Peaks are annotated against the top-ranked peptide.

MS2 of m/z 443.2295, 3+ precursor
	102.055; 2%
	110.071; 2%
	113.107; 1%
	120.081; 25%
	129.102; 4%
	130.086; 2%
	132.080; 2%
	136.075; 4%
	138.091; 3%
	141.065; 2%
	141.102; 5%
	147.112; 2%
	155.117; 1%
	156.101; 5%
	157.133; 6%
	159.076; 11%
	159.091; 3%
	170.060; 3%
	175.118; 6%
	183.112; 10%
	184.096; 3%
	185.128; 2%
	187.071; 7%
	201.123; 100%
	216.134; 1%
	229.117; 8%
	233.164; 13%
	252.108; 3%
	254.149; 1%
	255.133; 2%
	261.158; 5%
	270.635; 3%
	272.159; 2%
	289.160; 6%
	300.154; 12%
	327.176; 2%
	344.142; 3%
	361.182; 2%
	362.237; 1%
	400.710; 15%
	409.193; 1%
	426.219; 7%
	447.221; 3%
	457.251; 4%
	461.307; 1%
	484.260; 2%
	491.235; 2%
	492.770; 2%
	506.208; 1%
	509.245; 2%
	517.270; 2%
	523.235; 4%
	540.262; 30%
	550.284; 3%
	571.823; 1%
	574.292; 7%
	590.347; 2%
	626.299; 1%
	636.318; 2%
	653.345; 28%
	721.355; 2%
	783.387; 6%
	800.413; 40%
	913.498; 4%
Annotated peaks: 175.12 y1 +R, 289.16 y2 +N, 426.22 y3 +H, 540.26 y4 +N, 270.64 y4++, 653.35 y5 +I, 327.18 y5++, 800.41 y6 +F, 400.71 y6++, 913.50 y7 +I, 457.25 y7++, 492.77 y8++ +A, 550.28 y9++ +D, 229.12 b2 +DL, 344.14 b3 +D, 409.19 y3-NH3, 523.24 y4-NH3, 636.32 y5-NH3, 783.39 y6-NH3, 484.26 y8-NH3++, 201.12 a2, 157.13 internal-AI-CO, 159.08 internal-DA-CO, 185.13 internal-AI, 187.07 internal-DA, 233.16 internal-IF-CO, 252.11 internal-NH, 261.16 internal-IF, 300.15 internal-LDA, 447.22 internal-DAIF, 110.07 imm(H), 120.08 imm(F)
Assignment: DLDAIFINHNR, probability 99%
Modified residues: none
Chemical formula: C58H90N18O18
Calculated monoisotopic mass: 1326.6680 Da
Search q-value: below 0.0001
Stretches of unproven order: D1-L2

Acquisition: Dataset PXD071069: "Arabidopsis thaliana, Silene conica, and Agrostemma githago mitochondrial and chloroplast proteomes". Sample conditions: organism: Arabidopsis thaliana; strain: Col-0; material: purified chloroplasts from rosette leaves; time: about 9 weeks after sowing; medium: potting mix, short day (10 h light); extract: PreOmics iST lysis, S-trap tryptic digest. The protease used was trypsin. Tandem mass spectra were obtained on Q Exactive HF by means of HCD fragmentation.